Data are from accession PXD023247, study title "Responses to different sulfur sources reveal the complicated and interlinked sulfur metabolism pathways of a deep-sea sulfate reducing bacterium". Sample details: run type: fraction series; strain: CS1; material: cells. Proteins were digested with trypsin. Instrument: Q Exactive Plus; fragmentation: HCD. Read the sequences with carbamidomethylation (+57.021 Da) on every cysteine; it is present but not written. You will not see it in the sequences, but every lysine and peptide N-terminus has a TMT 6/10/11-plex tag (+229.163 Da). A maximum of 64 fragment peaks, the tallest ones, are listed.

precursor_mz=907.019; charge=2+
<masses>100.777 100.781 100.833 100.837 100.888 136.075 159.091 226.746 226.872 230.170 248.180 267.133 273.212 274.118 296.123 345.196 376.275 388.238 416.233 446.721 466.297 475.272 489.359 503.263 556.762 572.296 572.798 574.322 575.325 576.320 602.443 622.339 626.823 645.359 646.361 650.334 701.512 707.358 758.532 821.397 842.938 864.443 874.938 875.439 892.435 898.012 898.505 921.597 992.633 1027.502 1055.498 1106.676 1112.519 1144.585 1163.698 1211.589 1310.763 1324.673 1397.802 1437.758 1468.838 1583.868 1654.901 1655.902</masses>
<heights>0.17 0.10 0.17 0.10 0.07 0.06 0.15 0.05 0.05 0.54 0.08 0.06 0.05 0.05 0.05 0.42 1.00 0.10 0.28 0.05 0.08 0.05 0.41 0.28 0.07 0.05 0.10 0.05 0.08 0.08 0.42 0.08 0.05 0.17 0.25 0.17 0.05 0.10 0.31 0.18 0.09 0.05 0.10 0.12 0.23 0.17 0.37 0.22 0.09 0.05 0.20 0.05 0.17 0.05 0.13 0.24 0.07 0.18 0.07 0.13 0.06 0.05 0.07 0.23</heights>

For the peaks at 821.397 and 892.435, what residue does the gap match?
Difference 71.038, in line with alanine (A) (residue mass 71.037).

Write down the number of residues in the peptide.
It contains 13 residues.

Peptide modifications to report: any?
Modifications to report: none.

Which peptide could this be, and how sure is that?
DASFGNAYGVLIK
Estimated confidence: 0.99

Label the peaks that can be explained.
y1 at 376.275 | y2 at 489.359 | y3 at 602.443 | y4 at 701.512 | y5 at 758.532 | y6 at 921.597 | y7 at 992.633 | y8 at 1106.676 | y9 at 1163.698 | y10 at 1310.763 | y11 at 1397.802 | y12 at 1468.838 | b1 at 345.196 | b2 at 416.233 | b3 at 503.263 | b4 at 650.334 | b5 at 707.358 | b6 at 821.397 | b7 at 892.435 | b8 at 1055.498 | b9 at 1112.519 | b10 at 1211.589 | b11 at 1324.673 | b12 at 1437.758 | a2 at 388.238 | a3 at 475.272 | a4 at 622.339 | a7 at 864.443 | a8 at 1027.502 | p-H2O 2+ at 898.012 | p-NH3 2+ at 898.505 | Y immonium at 136.075 | whole tag at 230.170

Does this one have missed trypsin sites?
No missed sites.